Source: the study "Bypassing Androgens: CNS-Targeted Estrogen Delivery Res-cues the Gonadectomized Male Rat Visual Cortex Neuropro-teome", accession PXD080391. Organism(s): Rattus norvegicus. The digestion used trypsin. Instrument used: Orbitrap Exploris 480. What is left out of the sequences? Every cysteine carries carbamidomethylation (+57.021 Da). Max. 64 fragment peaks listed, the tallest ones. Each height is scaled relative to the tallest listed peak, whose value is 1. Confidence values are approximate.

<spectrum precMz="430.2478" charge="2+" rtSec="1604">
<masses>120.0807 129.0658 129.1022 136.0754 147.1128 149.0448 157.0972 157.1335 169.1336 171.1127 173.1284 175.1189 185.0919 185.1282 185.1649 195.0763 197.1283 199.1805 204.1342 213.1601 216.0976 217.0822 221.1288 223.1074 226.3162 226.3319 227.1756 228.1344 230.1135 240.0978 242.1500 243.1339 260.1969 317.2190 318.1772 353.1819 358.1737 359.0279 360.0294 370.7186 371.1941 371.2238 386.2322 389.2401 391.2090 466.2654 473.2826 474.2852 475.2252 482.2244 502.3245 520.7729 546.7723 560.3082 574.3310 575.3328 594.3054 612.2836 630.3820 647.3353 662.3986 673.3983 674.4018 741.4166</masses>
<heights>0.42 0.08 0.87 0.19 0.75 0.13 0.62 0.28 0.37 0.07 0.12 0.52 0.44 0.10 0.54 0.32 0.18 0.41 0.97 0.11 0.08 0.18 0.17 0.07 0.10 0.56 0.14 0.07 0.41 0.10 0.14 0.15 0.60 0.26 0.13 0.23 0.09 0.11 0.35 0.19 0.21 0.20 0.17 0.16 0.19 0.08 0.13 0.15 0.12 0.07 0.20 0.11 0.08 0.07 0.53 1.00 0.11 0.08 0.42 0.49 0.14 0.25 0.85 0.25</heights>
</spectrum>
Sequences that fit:
1. TQQLEIK, fair
2. TQQLELK, speculative
Measured neutral mass: 858.481 Da
Explained peaks (best match):
129.1022 y1-H2O
147.1128 y1
230.1135 b2
260.1969 y2
358.1737 b3
370.7186 y6-H2O++
389.2401 y3
502.3245 y4
630.3820 y5
741.4166 y6-NH3